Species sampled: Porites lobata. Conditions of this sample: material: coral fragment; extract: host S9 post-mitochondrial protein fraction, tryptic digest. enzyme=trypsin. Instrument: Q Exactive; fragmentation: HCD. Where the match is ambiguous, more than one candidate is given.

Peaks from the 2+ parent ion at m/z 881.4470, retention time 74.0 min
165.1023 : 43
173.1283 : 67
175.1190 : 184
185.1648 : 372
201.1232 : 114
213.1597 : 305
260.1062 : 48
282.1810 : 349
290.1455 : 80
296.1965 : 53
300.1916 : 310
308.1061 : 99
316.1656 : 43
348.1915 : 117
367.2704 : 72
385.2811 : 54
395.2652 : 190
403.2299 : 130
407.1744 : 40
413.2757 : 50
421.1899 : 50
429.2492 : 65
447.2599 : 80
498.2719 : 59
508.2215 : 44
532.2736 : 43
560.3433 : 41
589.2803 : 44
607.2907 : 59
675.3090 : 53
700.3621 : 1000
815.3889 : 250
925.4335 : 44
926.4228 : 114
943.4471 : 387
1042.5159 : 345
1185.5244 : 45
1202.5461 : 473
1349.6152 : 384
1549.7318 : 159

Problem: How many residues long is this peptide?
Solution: The peptide is 15 residues long.

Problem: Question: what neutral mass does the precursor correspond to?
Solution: 1760.879 Da, calculated as (m/z − 1.00728) × 2.

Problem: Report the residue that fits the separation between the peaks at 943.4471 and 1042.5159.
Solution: gap=99.0688; residue=valine (V); residue mass=99.0684

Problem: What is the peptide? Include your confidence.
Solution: VISLFC[Carbamidomethyl]VQDPAELDR [0.99]

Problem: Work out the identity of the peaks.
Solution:
- 700.3621: y6
- 1202.5461: y10
- 943.4471: y8
- 1349.6152: y11
- 185.1648: a2
- 282.1810: b3-H2O
- 1042.5159: y9
- 300.1916: b3
- 213.1597: b2
- 815.3889: y7
- 395.2652: b4-H2O
- 175.1190: y1
- 1549.7318: y13
- 403.2299: y3
- 348.1915: SLF internal
- 201.1232: IS internal
- 926.4228: y8-NH3
- 308.1061: FC[Carbamidomethyl] internal
- 290.1455: y2
- 173.1283: IS-CO internal
- 385.2811: a4
- 675.3090: y11^2
- 421.1899: LFC[Carbamidomethyl] internal
- 413.2757: b4
- 260.1062: C[Carbamidomethyl]V internal
- 1185.5244: y10-NH3
- 508.2215: SLFC[Carbamidomethyl] internal
- 925.4335: y8-H2O
- 532.2736: y4
- 560.3433: b5
- 407.1744: FC[Carbamidomethyl]V internal

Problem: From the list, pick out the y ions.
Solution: y1, y2, y3, y4, y6, y7, y8, y9, y10, y11 and y13.

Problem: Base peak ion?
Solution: What appears at m/z 700.3621 is y6, namely the last 6 residues (PAELDR), charge 1+.

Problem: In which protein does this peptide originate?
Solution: Muconolactone isomerase domain-containing protein (PLOB_00020395, A0ABN8NJT7), residues 174 to 188.